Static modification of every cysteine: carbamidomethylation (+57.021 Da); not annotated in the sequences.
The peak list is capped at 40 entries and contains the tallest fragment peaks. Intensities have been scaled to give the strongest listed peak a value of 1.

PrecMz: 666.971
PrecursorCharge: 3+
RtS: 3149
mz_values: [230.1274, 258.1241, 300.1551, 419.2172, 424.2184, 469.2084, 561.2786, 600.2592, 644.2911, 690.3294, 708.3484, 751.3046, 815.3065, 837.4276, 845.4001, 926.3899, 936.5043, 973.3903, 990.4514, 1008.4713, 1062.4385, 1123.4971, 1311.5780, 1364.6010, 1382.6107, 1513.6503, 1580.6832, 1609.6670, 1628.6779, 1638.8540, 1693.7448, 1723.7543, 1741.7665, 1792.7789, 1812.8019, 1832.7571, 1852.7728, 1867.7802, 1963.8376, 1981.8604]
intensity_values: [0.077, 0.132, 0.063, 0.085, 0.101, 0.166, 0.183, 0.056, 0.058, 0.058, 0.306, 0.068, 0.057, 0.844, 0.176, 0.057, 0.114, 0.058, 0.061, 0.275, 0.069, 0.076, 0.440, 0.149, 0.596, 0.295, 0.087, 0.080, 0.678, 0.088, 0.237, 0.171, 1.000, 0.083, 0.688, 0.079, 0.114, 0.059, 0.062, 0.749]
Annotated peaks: 424.2184 y3, 561.2786 y4, 708.3484 y5, 845.4001 y6, 1008.4713 y7, 1123.4971 y8, 1513.6503 y12, 1628.6779 y13, 1741.7665 y14, 1812.8019 y15, 258.1241 b2, 1852.7728 b15, 1723.7543 y14-H2O, 230.1274 a2, 300.1551 internal AID
Call: WAIDM[Oxidation]ATADYHFHNYK (confidence 0.99)
Modified residues: oxidation on M5
Chemical formula: C92H123N23O26S
Bonds covered: 11 of 15
Measured neutral mass: 1997.891 Da

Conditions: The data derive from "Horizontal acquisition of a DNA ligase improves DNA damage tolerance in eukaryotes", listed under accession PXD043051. Derived from Adineta vaga. The sample: material: whole animal soluble protein extract. Proteolysis was carried out with trypsin. The instrument was timsTOF Pro.